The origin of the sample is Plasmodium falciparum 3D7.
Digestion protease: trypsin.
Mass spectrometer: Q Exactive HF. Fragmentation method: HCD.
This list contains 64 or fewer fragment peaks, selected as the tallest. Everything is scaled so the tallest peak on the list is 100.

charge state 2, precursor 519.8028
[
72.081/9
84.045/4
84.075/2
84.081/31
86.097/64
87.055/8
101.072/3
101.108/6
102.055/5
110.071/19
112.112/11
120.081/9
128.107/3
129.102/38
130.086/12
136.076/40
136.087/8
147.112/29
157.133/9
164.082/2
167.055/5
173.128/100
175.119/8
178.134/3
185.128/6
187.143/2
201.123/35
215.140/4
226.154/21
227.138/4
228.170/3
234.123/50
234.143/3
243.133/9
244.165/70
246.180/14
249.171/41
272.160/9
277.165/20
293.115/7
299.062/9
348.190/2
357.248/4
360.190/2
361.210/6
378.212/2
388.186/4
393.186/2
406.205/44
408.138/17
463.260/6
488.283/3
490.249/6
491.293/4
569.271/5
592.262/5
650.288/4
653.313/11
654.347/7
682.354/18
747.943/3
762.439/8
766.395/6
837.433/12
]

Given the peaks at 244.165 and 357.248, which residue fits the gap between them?
The interval measures 113.083 and matches leucine or isoleucine (L/I), residue mass 113.084.

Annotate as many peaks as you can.
y1+ = 147.112; y2+ = 244.165; y3+ = 357.248; b3+ = 406.205; b4+ = 569.271; b5+ = 682.354; y1-H2O+ = 129.102; y1-NH3+ = 130.086; y2-H2O+ = 226.154; y2-NH3+ = 227.138; a1+ = 101.108; a3+ = 378.212; Imm-K-NH3 = 84.081; Imm-L/I = 86.097; Imm-N = 87.055; Imm-Y = 136.076

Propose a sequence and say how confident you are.
KYNYLLPK
Assignment confidence: 98%
Runners-up: n/a